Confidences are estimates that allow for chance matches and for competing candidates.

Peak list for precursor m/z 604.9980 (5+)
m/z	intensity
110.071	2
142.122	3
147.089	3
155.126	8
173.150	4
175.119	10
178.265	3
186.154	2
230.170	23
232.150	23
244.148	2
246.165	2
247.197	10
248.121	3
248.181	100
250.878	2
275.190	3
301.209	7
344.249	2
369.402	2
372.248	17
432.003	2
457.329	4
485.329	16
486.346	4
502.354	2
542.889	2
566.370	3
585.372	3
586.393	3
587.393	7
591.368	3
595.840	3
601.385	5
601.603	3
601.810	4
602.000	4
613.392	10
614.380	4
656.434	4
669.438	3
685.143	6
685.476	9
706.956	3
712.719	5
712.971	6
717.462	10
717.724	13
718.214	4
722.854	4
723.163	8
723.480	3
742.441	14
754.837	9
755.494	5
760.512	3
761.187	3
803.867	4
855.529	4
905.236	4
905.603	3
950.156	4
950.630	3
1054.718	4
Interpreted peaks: 175.119 is y1; 669.438 is y3; 760.512 is y14^3; 301.209 is b1; 372.248 is b2; 485.329 is b3; 613.392 is b4; 742.441 is b5; 855.529 is b6; 706.956 is b9^2; 950.630 is y6-H2O; 344.249 is a2; 457.329 is a3; 601.385 is parent-H2O^5; 601.603 is parent-NH3^5; 110.071 is imm. H; 230.170 is whole tag; 601.810 is parent-NH3^5+i
Peptide matches:
#1 [+229.1629]-AALQELLSK[+229.1629]GLIK[+229.1629]LVSK[+229.1629]HR 0.99
Modified residues: a TMT 6/10/11-plex tag on the N-terminus, a TMT 6/10/11-plex tag on K9, a TMT 6/10/11-plex tag on K13 and a TMT 6/10/11-plex tag on K17 | Formula: C127[13C]16H250N32[15N]4O33 | Mass error: +4.2 ppm | Cleavages seen: 9 of 18 | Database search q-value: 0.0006 | Stretches of unproven order: L7-K9, G10-S16, K17-H18

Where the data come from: Species listed for the study: Homo sapiens and Rattus norvegicus. Cleaved with Arg-C. For these measurements the instrument was Orbitrap Fusion Lumos and fragmentation was done by HCD.